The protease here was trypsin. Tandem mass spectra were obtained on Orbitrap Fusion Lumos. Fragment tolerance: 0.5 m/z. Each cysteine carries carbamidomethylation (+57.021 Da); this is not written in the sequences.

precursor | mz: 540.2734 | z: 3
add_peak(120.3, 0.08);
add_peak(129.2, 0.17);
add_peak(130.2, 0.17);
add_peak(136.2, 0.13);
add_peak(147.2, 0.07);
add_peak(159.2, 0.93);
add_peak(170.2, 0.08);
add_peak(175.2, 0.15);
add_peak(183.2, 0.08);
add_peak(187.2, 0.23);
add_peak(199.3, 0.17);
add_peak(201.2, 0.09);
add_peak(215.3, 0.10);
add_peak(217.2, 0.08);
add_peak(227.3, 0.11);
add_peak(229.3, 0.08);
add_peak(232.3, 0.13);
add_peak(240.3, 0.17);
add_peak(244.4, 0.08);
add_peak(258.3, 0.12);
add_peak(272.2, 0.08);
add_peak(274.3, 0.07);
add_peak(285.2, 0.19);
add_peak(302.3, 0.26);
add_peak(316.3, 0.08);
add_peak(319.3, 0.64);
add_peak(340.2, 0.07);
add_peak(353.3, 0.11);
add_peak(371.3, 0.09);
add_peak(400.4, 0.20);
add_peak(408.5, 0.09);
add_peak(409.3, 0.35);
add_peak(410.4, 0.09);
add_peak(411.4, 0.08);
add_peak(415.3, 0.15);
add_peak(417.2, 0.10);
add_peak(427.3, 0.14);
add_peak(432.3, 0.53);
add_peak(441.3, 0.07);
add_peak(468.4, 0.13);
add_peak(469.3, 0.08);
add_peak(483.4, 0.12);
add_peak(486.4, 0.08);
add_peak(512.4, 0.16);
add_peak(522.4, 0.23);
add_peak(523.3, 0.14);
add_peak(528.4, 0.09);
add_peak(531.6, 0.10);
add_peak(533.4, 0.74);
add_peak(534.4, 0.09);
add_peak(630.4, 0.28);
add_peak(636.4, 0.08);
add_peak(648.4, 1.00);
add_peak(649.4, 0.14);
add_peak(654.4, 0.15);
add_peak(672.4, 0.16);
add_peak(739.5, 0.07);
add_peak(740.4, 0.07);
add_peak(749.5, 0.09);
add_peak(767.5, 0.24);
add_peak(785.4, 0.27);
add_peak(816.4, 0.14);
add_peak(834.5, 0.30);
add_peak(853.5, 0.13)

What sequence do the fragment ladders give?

Neutral mass 1617.798 Da (precursor m/z 540.2734, 3+).

y series, C-terminal residue first, counted from water plus a proton (19.018):
y1 175.2: +156.2 = R
y2 232.3: +57.1 = G
y3 319.3: +87.0 = S
y4 432.3: +113.0 = L/I
y5 533.4: +101.1 = T
y6 648.4: +115.0 = D
y7 834.5: +186.1 = W
The whole peptide (MH+) lies 784.3 above the last y ion, matching a gap of unknown composition

b ladder, starting at 1.007 for a proton, read from the N-terminus:
b2 258.3: +257.3 = perhaps A + W, or C(+57.02) + P, or E + K/Q, or R + T (order unknown)
b3 371.3: +113.0 = L/I
b4 486.4: +115.1 = D
b ion 672.4: +186.0 = perhaps W, or A + D, or E + G, or S + V (order unknown)
b ion 785.4: +113.0 = L/I

Putting the steps together: <gap 257.3>LD<gap 186.0>LWDTLSGR. This is not a full sequence. Any L could be I.

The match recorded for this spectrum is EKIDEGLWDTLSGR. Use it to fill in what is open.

257.3 Da is EK, whose residues add up to 257.138.
186.0 Da is EG, whose residues add up to 186.064.
The whole peptide comes to 1617.800 Da, against 1617.798 measured.

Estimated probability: 99%
Annotated peaks: 648.4 y6, 159.2 imm W, 533.4 y5, 319.3 y3, 432.3 y4, 834.5 y7, 630.4 y6-H2O, 785.4 b7, 767.5 b7-H2O, 672.4 b6, 654.4 b6-H2O, 175.2 y1, 415.3 y4-NH3, 649.4 y6 isotope, 232.3 y2, 258.3 b2, 371.3 b3, 534.4 y5 isotope, 486.4 b4